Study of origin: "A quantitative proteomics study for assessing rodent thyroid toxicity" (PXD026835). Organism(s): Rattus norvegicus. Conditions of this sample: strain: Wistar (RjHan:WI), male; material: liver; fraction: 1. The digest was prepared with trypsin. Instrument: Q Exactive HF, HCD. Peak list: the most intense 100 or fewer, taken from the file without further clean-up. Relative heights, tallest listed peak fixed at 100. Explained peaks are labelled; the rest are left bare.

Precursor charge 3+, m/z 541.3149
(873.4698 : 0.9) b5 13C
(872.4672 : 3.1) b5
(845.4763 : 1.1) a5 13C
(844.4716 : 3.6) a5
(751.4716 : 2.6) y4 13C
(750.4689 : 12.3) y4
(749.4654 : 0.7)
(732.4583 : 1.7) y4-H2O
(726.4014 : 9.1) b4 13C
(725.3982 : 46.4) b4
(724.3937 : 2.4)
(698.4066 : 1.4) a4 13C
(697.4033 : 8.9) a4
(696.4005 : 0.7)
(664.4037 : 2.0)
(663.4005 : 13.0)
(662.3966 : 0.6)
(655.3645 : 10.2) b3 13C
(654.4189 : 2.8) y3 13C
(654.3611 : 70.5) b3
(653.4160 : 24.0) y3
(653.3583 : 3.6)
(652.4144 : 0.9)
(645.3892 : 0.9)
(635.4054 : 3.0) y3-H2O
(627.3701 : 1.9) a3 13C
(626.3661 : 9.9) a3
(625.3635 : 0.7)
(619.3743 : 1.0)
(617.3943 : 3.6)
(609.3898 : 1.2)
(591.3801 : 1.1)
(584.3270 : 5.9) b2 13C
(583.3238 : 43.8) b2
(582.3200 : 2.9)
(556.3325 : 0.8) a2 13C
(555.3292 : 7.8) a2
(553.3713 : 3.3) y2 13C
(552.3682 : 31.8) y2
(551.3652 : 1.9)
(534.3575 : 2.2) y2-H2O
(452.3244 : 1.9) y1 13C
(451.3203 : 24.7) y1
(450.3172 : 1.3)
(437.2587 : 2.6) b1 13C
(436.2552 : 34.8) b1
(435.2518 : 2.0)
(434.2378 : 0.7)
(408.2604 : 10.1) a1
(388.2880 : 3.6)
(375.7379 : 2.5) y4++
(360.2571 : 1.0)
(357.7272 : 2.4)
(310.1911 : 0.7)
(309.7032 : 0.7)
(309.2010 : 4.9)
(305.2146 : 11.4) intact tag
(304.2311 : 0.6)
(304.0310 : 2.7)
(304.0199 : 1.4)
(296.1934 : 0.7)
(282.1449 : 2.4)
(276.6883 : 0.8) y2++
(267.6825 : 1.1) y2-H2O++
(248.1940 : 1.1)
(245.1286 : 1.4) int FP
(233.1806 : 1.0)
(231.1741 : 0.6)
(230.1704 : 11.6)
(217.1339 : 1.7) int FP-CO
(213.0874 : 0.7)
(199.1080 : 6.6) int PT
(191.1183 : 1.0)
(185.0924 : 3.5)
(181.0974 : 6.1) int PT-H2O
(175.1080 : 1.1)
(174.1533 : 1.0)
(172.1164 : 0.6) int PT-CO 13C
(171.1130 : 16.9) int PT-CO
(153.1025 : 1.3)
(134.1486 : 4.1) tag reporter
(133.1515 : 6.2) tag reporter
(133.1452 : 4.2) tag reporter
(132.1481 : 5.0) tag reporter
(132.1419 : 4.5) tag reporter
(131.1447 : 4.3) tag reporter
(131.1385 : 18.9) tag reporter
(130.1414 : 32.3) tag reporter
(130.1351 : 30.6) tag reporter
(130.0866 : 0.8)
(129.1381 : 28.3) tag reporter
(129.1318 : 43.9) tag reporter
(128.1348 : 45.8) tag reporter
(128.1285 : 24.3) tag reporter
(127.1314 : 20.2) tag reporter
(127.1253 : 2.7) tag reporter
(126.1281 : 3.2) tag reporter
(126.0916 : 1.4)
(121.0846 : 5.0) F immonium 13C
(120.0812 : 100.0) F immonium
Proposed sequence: [+304.2071]-MFAAFPTTK[+304.2071] (secure)
PTMs: a TMTpro tag on the N-terminus and a TMTpro tag on K9
Calculated mass: 1620.9195 Da
Precursor mass error: +2.1 ppm
Backbone bonds with an ion: 8 of 8
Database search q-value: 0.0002
Neutral mass: 1620.923 Da